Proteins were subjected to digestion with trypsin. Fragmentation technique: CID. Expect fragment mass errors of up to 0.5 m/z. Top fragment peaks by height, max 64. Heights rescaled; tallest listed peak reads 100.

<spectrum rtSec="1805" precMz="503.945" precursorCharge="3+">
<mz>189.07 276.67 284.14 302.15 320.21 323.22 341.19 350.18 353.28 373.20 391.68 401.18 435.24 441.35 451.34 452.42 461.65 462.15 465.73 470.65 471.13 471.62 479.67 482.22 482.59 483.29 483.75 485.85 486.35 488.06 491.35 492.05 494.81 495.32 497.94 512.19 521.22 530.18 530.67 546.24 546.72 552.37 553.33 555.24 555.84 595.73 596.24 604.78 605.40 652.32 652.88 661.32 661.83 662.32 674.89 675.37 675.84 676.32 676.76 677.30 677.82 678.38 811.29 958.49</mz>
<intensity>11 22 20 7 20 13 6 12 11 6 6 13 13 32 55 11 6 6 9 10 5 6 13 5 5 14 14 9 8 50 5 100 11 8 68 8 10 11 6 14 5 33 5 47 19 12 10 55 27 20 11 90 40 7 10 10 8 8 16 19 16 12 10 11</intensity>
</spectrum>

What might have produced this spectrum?
1. STLVGHDTFTK(+304.21)	firm

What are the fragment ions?
189.07 [b2] | 276.67 [y2++] | 284.14 [b3-H2O] | 302.15 [b3] | 350.18 [y3++] | 373.20 [a4] | 401.18 [b4] | 441.35 [y9+++] | 451.34 [y1] | 452.42 [y1 13C] | 479.67 [b9++] | 497.94 [precursor-H2O+++] | 521.22 [b10-H2O++] | 530.18 [b10++] | 552.37 [y2] | 553.33 [y2 13C] | 555.24 [y7++] | 604.78 [y8++] | 661.32 [y9++] | 811.29 [b8] | 958.49 [b9]